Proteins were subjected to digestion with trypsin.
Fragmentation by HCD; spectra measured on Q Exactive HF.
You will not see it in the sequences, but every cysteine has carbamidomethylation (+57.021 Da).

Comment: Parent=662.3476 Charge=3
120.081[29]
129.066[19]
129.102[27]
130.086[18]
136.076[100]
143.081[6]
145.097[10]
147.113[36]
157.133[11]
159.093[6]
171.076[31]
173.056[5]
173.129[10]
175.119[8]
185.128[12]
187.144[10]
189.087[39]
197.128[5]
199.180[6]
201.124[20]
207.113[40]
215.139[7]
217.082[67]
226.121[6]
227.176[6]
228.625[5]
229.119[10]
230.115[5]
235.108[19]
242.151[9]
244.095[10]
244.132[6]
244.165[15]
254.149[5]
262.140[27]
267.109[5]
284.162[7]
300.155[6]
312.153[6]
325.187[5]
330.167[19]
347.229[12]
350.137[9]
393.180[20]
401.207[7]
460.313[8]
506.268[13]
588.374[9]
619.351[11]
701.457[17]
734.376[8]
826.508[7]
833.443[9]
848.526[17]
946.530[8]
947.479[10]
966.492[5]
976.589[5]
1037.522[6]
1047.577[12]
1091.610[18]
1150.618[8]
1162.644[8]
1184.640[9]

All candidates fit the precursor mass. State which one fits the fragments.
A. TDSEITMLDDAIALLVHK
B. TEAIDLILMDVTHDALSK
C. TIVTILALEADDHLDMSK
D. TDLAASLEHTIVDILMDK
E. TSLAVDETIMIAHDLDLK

The answer is D.

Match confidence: very strong, 99%
Fragment ions: y1-H2O at 129.102, y1-NH3 at 130.086, y1 at 147.113, a2 at 189.087, b2 at 217.082, internal AAS at 230.115, y2-H2O at 244.132, y2 at 262.140, internal DLA at 300.155, b3-H2O at 312.153, b3 at 330.167, y3 at 393.180, b4 at 401.207, y4 at 506.268, y5 at 619.351, y6 at 734.376, y7 at 833.443, y8 at 946.530, y9 at 1047.577, y10 at 1184.640